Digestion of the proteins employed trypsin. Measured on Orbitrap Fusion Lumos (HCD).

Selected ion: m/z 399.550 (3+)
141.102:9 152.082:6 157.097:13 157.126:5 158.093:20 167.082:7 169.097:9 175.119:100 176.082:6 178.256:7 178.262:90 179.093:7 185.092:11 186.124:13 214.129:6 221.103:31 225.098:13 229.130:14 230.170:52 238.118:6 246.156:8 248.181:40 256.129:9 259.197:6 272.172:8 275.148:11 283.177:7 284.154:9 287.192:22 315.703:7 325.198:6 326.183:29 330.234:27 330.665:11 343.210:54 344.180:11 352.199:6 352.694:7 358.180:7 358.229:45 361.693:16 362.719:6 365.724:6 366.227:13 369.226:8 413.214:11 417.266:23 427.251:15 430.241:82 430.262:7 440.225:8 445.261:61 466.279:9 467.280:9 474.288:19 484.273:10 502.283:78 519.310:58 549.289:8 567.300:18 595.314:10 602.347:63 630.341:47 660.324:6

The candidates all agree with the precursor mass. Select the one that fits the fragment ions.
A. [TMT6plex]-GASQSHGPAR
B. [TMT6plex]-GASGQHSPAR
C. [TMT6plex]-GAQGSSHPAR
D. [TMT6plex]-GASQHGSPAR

B, which is [TMT6plex]-GASGQHSPAR. A count of matched b and y ions gives 6 for A, 11 for B, 8 for C and 7 for D.

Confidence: 99%
Fragment ions: [(141.102, "PA-28 internal"), (157.097, "SP-28 internal"), (158.093, "y1-17"), (167.082, "SP-18 internal"), (169.097, "PA internal"), (175.119, "y1"), (185.092, "SP internal"), (225.098, "HS internal"), (229.130, "y2-17"), (230.170, "tag ion"), (238.118, "SPA-18 internal"), (246.156, "y2"), (256.129, "SPA internal"), (259.197, "a1"), (275.148, "y5-18^2"), (284.154, "y5^2"), (287.192, "b1"), (325.198, "y3-18"), (326.183, "y3-17"), (330.234, "a2"), (343.210, "y3"), (358.229, "b2"), (413.214, "y4-17"), (417.266, "a3"), (427.251, "b3-18"), (430.241, "y4"), (445.261, "b3"), (474.288, "a4"), (484.273, "b4-18"), (502.283, "b4"), (549.289, "y5-18"), (567.300, "y5"), (602.347, "a5"), (630.341, "b5")]